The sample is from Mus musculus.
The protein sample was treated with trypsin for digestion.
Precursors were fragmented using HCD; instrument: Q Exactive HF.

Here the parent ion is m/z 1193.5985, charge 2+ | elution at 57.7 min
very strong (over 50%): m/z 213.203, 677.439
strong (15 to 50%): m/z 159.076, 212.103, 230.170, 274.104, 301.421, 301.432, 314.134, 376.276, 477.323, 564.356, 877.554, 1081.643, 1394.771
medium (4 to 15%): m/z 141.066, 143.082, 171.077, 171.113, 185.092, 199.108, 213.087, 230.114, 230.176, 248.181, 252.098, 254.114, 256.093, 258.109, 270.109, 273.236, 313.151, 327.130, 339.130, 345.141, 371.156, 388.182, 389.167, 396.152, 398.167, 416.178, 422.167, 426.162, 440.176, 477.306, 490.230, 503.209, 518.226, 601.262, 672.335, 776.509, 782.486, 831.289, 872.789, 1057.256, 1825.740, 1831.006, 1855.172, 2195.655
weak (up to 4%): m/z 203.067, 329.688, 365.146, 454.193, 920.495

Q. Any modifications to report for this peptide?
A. Yes, the peptide has a TMT 6/10/11-plex tag on K22.

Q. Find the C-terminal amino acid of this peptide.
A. Residue: lysine (K).

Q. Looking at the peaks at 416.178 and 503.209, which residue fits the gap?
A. Subtraction gives 87.031, which matches the residue mass of serine (S) (87.032).

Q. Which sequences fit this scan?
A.
* AASADSTTEGTPTDGFTVLSTK[TMT6plex], probability 0.95

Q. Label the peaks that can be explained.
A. 143.082 b2, 212.103 b3-H2O, 230.114 b3, 230.170 whole tag, 256.093 SAD-H2O internal, 274.104 SAD internal, 314.134 PTD internal, 345.141 ASAD internal, 371.156 PTDG internal, 376.276 y1, 388.182 a5, 389.167 TTEG internal, 398.167 b5-H2O, 416.178 b5, 477.323 y2, 503.209 b6, 518.226 PTDGF internal, 564.356 y3, 677.439 y4, 776.509 y5, 877.554 y6, 1081.643 y8, 1394.771 y11